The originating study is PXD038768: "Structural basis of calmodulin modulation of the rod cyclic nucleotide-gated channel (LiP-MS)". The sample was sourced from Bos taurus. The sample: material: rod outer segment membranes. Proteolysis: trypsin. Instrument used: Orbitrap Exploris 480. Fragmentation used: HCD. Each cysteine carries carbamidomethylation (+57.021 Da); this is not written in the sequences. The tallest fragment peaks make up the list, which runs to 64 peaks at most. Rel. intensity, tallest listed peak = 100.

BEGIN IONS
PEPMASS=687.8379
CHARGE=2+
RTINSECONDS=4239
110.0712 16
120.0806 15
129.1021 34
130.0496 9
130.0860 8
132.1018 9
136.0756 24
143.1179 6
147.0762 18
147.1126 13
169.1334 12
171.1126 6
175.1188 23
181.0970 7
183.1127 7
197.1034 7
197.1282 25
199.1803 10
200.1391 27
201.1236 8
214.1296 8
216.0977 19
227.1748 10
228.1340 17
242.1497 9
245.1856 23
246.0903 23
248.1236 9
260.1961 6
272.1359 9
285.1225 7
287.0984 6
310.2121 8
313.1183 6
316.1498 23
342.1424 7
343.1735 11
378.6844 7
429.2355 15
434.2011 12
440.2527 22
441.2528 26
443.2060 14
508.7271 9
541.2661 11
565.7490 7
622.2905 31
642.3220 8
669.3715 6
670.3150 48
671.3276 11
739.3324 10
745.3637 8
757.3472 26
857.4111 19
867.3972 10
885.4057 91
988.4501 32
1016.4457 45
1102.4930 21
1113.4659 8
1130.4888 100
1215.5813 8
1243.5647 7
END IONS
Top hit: GREPTESQMNLL [near certain, 99%]
Mods: none
Matched intensity: 60%
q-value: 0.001
Precursor neutral mass: 1373.661 Da
Cleavage: one end was not made by the enzyme
What each peak is:
ion	m/z
y1	132.1018
b2-NH3	197.1034
internal-NL-CO	200.1391
b2	214.1296
internal-SQ	216.0977
y2-H2O	227.1748
internal-NL	228.1340
y2	245.1856
internal-MN	246.0903
b3	343.1735
b8-H2O 2+	434.2011
b8 2+	443.2060
b9 2+	508.7271
b10 2+	565.7490
b11 2+	622.2905
a6	642.3220
b6	670.3150
b7-H2O	739.3324
b7	757.3472
a8	857.4111
b8-H2O	867.3972
b8	885.4057
a9	988.4501
b9	1016.4457
a10	1102.4930
b10-NH3	1113.4659
b10	1130.4888
a11	1215.5813
b11	1243.5647